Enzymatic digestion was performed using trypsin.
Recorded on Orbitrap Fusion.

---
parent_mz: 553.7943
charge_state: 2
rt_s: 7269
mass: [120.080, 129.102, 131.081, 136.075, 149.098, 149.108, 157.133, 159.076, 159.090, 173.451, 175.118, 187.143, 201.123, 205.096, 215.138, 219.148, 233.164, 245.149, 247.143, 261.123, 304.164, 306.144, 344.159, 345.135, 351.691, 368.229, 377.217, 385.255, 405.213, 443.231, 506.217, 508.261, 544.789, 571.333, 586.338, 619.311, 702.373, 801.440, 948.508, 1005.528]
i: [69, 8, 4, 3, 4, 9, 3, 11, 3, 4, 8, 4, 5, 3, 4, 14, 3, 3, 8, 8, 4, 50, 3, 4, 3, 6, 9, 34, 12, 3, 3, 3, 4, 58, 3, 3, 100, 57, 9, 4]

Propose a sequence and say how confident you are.
TGFVMWPIR [near certain]

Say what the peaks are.
120.080 imm(F), 131.081 a2, 159.076 b2, 159.090 imm(W), 175.118 y1, 205.096 int. GF, 219.148 int. FV-CO, 247.143 int. FV, 304.164 int. GFV, 306.144 b3, 351.691 y5++, 368.229 y3-NH3, 377.217 a4, 385.255 y3, 405.213 b4, 544.789 p-H2O++, 571.333 y4, 702.373 y5, 801.440 y6, 948.508 y7, 1005.528 y8

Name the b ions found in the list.
b2, b3 and b4.

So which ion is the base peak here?
The peak at m/z 702.373 is the ion y5, which here means the last 5 residues (MWPIR), charge 1+.